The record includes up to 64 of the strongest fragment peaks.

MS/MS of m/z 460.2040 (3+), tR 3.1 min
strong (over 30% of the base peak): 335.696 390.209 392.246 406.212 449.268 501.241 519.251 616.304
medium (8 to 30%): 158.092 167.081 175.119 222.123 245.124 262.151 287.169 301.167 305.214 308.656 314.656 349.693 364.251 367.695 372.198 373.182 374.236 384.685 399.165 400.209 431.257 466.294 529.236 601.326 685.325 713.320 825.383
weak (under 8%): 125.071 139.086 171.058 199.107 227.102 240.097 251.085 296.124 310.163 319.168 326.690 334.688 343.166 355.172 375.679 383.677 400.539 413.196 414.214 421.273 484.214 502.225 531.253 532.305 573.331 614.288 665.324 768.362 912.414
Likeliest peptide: (tmtpro)-SGM(ox)S(ph)PEQSR - confident
Modifications: a TMTpro tag on the N-terminus, oxidation on M3 and phosphorylation on S4
Molecular formula: C45[13C]7H89N14[15N]2O23PS
Error: -1.4 ppm
Matched intensity: 53%
Bonds covered: 7 of 8
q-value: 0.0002
Source protein: Serine/arginine repetitive matrix protein 2 (SRRM2, Q9UQ35)
Protein positions: 1129-1137
Protein's organism: Homo sapiens
Observed mass: 1377.590 Da
Order not fixed by the main ion series: M3-S4
Identified fragments:
158.09 → y(1)-NH3
175.12 → y(1)
199.11 → internal-PE-CO
227.10 → internal-PE
245.12 → y(2)-NH3
262.15 → y(2)
305.21 → cleaved tag
308.66 → y(5)²⁺
343.17 → y(6)-H3PO4²⁺
364.25 → a(1)
372.20 → y(3)-H2O
373.18 → y(3)-NH3
390.21 → y(3)
392.25 → b(1)
421.27 → a(2)
431.26 → b(2)-H2O
449.27 → b(2)
501.24 → y(4)-H2O
502.23 → y(4)-NH3
519.25 → y(4)
532.31 → b(3)-CH4SO
616.30 → y(5)
665.32 → b(4)-H3PO4
685.33 → y(6)-H3PO4

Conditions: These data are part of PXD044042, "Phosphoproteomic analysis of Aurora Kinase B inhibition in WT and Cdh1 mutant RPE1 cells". The sample analysed here came from Homo sapiens. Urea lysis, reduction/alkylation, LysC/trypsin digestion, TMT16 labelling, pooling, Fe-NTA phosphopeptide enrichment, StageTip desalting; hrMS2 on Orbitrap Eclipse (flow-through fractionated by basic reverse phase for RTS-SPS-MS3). Sample details: strain: RPE1; material: cells; tmt mix: wild type and Cdh1 mutant, barasertib and untreated. Digestion: trypsin. Fragmentation was carried out by HCD, with Orbitrap Eclipse as the instrument.